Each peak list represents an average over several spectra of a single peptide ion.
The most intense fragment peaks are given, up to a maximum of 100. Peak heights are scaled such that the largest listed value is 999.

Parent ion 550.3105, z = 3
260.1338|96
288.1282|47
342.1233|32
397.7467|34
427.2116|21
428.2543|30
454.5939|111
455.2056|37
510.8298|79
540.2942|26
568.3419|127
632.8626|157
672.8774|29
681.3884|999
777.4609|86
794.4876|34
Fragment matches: 428.2543 y4+, 794.4876 y7+ +PLR, 397.7467 y7++, 510.8298 y9++ +LL, 568.3419 y10++ +D, 632.8626 y11++ +E, 681.3884 y12++ +P, 454.5939 y12+++, 288.1282 b2+ +TW, 777.4609 y7-NH3+, 672.8774 y12-NH3++, 260.1338 a2+, 342.1233 int. PED, 455.2056 int. PEDL
Interpretation: TWPEDLLPLRPVGR, probability 0.90
Mods: none | Elemental formula: C76H121N21O20 | Share of listed intensity explained: 98% | Bond coverage: 6 of 13 | From protein: Catalase isozyme 3 (CAT3, P18123)

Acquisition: The origin of the sample is Zea mays. The fragmentation method was CID.